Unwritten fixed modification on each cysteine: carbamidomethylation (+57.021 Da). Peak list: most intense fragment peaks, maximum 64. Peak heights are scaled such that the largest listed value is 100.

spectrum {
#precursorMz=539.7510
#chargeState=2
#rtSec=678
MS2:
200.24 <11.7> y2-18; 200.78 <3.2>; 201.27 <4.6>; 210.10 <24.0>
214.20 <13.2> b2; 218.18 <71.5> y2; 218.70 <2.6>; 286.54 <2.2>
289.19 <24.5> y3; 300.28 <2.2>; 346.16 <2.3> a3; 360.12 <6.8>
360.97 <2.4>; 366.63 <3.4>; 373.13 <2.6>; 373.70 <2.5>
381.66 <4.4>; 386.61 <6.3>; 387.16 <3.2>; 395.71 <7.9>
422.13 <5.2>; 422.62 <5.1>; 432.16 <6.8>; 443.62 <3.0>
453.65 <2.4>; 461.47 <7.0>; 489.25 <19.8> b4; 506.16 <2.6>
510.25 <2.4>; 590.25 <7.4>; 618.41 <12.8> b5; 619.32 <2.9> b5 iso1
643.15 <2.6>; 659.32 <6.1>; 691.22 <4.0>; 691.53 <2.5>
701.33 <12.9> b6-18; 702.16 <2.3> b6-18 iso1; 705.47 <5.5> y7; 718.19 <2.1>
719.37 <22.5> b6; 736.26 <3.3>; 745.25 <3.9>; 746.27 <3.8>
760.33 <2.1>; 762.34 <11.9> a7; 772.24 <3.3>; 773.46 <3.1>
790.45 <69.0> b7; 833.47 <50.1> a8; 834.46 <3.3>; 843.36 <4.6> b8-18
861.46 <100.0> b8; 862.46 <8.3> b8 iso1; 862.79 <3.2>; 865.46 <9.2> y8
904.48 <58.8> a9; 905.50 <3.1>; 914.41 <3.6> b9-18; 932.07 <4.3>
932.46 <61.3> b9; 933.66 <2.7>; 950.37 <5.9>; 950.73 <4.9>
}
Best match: GRCDETAAAK
Reliability: 0.99
Other candidates: n/a
PTMs: only the fixed ones
Calculated monoisotopic mass: 1077.4873 Da
Cleavages seen: 8 of 9
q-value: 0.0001
From protein: E3 ubiquitin-protein ligase RNF169 (RNF169, Q8NCN4)
Protein positions: 26-35
Protein's organism: Homo sapiens
Neutral mass: 1077.487 Da

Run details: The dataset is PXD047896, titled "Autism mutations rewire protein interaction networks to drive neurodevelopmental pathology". The sample was obtained from Homo sapiens. The sample: method: Orbitrap Fusion Lumos, label-free. Enzyme: trypsin. Fragmentation mode: HCD. Expect fragment mass errors of up to 0.5 m/z.